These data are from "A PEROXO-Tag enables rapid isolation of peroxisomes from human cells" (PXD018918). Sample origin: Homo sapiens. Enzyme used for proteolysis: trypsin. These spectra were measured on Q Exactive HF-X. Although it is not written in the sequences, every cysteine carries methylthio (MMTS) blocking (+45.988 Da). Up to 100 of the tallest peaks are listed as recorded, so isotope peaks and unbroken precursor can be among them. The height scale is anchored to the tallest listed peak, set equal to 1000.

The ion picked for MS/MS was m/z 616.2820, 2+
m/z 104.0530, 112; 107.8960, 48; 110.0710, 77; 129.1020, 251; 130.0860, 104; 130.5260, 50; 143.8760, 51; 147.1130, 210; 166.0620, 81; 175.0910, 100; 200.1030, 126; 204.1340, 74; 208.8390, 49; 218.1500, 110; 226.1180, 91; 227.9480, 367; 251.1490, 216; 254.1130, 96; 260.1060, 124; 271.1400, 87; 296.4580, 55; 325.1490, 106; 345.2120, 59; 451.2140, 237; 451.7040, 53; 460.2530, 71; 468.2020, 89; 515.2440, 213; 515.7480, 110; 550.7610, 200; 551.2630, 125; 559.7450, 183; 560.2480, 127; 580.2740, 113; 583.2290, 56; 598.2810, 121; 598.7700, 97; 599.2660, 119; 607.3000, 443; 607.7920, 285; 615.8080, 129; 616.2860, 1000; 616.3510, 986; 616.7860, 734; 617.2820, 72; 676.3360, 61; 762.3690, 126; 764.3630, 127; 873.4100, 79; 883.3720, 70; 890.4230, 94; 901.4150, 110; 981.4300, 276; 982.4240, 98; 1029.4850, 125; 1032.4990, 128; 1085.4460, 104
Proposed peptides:
#1 MAGAHDQATMAK, secure
PTMs: none | Chemical formula: C49H82N16O17S2 | Error: +0.7 ppm | Matched intensity: 29% | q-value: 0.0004 | Measured neutral mass: 1230.549 Da | Cleavage: one end was not made by the enzyme | Order taken from the database: Q7-T9
Peak labels: 104.0530: imm(M), 110.0710: imm(H), 129.1020: y1-H2O, 130.0860: y1-NH3, 147.1130: y1, 175.0910: a2, 200.1030: internal AGA, 218.1500: y2, 260.1060: b3, 451.2140: y8++, 468.2020: b5, 515.2440: y10++, 515.7480: y10++ isotope, 550.7610: y11++, 551.2630: y11++ isotope, 583.2290: b6, 764.3630: y7, 883.3720: b9, 901.4150: y8, 1029.4850: y10, 1085.4460: b11